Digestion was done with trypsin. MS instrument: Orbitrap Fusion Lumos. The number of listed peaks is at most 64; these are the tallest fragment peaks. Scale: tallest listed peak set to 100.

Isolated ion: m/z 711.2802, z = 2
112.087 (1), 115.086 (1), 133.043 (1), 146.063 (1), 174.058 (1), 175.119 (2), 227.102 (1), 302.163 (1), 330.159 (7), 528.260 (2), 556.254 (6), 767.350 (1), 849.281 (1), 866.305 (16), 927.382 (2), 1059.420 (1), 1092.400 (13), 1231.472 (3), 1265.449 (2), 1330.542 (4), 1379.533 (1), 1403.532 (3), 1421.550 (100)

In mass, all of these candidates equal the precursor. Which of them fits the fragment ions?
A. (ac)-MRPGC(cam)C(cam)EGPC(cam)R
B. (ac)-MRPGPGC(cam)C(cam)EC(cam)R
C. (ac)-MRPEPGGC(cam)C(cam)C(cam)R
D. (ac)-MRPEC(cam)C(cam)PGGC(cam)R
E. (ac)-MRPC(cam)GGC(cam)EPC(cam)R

Candidate C.

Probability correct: 0.99
Assigned peaks:
112.087 imm R-NH3
133.043 imm C(cam)
146.063 a1
174.058 b1
175.119 y1
302.163 a2
330.159 b2
528.260 a4
556.254 b4
767.350 b7
849.281 y7-NH3
866.305 y7
927.382 b8
1092.400 y9
1231.472 y10-NH3
1421.550 parent